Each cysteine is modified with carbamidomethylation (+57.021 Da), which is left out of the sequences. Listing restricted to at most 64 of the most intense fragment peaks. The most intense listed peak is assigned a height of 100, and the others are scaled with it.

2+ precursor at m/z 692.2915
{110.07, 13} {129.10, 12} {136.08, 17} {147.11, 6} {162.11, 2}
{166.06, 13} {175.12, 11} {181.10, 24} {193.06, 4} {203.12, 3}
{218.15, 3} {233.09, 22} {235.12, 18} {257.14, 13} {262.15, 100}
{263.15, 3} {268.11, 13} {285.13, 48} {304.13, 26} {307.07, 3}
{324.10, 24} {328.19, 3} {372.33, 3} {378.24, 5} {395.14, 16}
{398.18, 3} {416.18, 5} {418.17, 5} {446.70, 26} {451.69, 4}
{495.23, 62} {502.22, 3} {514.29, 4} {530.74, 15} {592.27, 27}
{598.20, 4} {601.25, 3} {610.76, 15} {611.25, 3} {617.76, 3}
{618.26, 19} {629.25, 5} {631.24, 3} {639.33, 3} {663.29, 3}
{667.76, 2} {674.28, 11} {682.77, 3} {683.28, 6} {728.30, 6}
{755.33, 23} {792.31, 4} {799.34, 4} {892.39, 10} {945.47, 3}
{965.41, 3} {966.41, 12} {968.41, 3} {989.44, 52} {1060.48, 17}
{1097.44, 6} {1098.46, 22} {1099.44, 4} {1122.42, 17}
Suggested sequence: YCAPHYGGTDSR, 99%
Formula: C58H82N18O20S
Calculated mass: 1382.5673 Da
Error: +0.8 ppm
Share of listed intensity explained: 58%
Cleavages seen: 8 of 11
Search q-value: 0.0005
From protein: VWFC domain-containing protein (PSYICH_LOCUS4087, A0A9P0G5D0)
Protein positions: 195-206
Neutral mass: 1382.568 Da
Residues the ladder does not order: G7-D10
Fragment ions:
m/z 175.12: y1
m/z 262.15: y2
m/z 592.27: y6
m/z 755.33: y7
m/z 892.39: y8
m/z 446.70: y8++
m/z 989.44: y9
m/z 495.23: y9++
m/z 1060.48: y10
m/z 530.74: y10++
m/z 610.76: y11++
m/z 324.10: b2
m/z 395.14: b3
m/z 629.25: b5
m/z 792.31: b6
m/z 1122.42: b10
m/z 601.25: a5
m/z 683.28: p-H2O++
m/z 235.12: int(PH)
m/z 398.18: int(PHY)
m/z 110.07: imm(H)
m/z 136.08: imm(Y)

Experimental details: The sample analysed here came from Psylliodes chrysocephalus. Sample conditions: material: whole body, adult females (pool of 4). Digestion: trypsin. The spectra come from Q Exactive, and fragmentation was by HCD.